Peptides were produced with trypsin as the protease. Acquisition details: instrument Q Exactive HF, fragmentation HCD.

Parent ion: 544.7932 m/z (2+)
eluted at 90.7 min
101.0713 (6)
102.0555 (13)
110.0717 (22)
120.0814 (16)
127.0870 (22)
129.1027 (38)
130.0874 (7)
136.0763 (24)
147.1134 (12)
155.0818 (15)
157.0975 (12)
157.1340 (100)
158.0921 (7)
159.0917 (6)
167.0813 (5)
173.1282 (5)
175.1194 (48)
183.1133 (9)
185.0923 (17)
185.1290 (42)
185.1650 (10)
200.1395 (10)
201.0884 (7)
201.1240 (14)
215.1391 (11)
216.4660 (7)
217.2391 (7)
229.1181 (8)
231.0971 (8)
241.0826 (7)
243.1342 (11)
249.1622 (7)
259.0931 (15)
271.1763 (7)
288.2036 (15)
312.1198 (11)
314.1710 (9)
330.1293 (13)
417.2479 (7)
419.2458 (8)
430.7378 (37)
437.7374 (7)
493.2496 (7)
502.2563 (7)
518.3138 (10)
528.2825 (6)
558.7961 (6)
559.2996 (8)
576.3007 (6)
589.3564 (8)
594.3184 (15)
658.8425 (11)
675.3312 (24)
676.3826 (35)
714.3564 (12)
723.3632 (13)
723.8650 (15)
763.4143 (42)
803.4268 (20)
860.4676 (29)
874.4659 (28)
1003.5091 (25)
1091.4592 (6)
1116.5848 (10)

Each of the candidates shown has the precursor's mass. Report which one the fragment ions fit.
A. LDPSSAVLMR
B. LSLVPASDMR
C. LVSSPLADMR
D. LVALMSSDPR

It is A, LDPSSAVLMR. Matched b and y ions by option: 9 for A, 2 for B, 1 for C and 1 for D.

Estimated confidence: 98%
Peak annotations: 175.1194 = y_1, 419.2458 = y_3, 518.3138 = y_4, 589.3564 = y_5, 676.3826 = y_6, 763.4143 = y_7, 860.4676 = y_8, 430.7378 = y_8 2+, 229.1181 = b_2, 158.0921 = y_1-NH3, 201.1240 = a_2